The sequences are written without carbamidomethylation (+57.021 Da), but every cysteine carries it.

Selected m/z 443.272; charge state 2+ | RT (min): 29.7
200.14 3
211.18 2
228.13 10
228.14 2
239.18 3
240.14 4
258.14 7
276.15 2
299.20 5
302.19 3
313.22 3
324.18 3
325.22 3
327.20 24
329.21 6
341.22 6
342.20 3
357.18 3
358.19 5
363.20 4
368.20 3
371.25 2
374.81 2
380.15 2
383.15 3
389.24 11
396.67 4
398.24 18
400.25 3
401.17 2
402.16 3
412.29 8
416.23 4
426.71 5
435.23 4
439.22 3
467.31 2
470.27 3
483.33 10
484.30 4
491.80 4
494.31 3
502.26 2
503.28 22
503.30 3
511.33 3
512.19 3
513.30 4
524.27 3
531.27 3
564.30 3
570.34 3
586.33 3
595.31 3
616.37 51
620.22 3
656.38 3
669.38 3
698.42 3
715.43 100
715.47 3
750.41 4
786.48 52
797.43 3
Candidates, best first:
- VAVLNIEK (confident)
Elemental formula: C40H72N10O12
Calculated monoisotopic mass: 884.5331 Da
Intensity explained: 65%
Bond coverage: 6 of 7
Source protein: Outer membrane efflux protein (CCNA_00849, A0A0H3C7Y7)
Residues: 78-85
Taxon: Caulobacter vibrioides
Order not fixed by the main ion series: E7-K8
Explained peaks: 715.43 -> y6, 786.48 -> y7, 616.37 -> y5, 327.20 -> int. VLN, 503.28 -> y4, 398.24 -> int. AVLN, 389.24 -> y3, 228.13 -> int. LN, 258.14 -> y2-18, 341.22 -> int. LNI, 200.14 -> int. LN-28, 357.18 -> int. NIE, 698.42 -> y6-17, 276.15 -> y2

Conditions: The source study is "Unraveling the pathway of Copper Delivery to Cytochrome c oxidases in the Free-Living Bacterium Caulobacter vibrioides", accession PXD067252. The sample derives from Caulobacter vibrioides NA1000. Sample conditions: strain: NA1000; material: whole cells. Digestion enzyme: trypsin. The mass spectrometer was timsTOF Pro.